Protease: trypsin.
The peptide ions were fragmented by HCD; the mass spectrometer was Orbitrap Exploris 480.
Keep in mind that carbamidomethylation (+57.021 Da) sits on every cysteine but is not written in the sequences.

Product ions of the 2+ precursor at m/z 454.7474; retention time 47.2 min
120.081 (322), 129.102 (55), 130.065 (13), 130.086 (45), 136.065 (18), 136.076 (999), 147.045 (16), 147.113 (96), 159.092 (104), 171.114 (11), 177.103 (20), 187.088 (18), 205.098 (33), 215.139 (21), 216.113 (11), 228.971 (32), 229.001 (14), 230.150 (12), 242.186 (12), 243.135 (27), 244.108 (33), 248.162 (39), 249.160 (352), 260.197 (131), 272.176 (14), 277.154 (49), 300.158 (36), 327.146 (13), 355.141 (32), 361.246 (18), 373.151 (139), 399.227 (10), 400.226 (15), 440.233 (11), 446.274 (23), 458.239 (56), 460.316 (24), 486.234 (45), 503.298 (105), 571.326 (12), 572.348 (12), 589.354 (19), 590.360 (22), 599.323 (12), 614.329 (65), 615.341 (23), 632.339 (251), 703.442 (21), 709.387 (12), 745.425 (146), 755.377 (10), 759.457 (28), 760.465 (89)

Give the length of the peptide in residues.
7 residues in total.

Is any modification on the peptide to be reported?
No reportable modification.

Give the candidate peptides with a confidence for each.
YLEGWIK, probability 0.99

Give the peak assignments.
y1-H2O (129.102), y1-NH3 (130.086), imm(Y) (136.076), y1 (147.113), imm(W) (159.092), internal-LE-CO (215.139), internal-GW-CO (216.113), y2-H2O (242.186), internal-LE (243.135), internal-GW (244.108), a2 (249.160), y2 (260.197), b2 (277.154), internal-LEG (300.158), internal-EGW-H2O (355.141), internal-EGW (373.151), y3 (446.274), internal-LEGW (486.234), y4 (503.298), y5-H2O (614.329), y5 (632.339), y6 (745.425)

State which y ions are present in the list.
y1, y2, y3, y4, y5 and y6.

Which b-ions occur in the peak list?
b2.

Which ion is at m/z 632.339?
Ion y5 is the peak at m/z 632.339: the last 5 residues (EGWIK), charge 1+.

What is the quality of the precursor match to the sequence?
Theoretical m/z = 454.7475, thus error = -0.1 ppm.